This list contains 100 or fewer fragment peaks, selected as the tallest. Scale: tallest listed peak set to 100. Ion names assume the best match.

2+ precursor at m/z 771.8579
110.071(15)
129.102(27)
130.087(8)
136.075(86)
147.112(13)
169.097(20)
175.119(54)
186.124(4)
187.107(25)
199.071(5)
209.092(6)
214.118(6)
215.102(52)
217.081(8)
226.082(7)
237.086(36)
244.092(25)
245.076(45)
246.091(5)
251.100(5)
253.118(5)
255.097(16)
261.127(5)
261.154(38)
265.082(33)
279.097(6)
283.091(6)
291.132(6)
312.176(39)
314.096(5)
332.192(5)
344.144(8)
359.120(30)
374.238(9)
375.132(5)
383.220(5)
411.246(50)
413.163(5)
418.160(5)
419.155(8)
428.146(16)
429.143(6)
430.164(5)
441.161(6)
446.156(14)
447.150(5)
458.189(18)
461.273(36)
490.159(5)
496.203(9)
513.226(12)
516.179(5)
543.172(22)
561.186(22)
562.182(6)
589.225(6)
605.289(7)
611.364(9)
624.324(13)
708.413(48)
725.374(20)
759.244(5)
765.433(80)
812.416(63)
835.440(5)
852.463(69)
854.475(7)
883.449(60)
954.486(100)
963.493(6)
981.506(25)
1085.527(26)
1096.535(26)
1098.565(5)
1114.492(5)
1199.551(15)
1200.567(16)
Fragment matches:
mz,ion
954.49,y9
136.08,immonium Y
812.42,y7
883.45,y8
215.10,b2
261.15,y2
461.27,y4
359.12,internal DEN
129.10,y1-H2O
1085.53,y10
187.11,a2
725.37,y6
458.19,b4
1199.55,y11
624.32,y5
147.11,y1
374.24,y3
344.14,b3
130.09,y1-NH3
589.23,b5
441.16,b4-NH3
490.16,internal DENM
375.13,internal ENM
Suggested sequence: VDENMAASTYSLNK (0.99)
Formula: C64H103N17O25S | Error: -1.2 ppm | Explained intensity: 43% | Bonds covered: 12 of 13 | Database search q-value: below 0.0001 | Protein: Protein TANC2 (Tanc2, A2A690) | Location: 228-241 | Organism: Mus musculus | Measured neutral mass: 1541.701 Da | Residues the ladder does not order: V1-D2

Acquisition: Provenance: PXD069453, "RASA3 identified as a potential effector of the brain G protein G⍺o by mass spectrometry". Sample from Mus musculus. The sample: material: whole brain lysate immunoprecipitate; treatment: control IgG IP; extract: gel plug in-gel tryptic digest. The proteins underwent trypsin digestion. The spectra were recorded on Q Exactive Plus.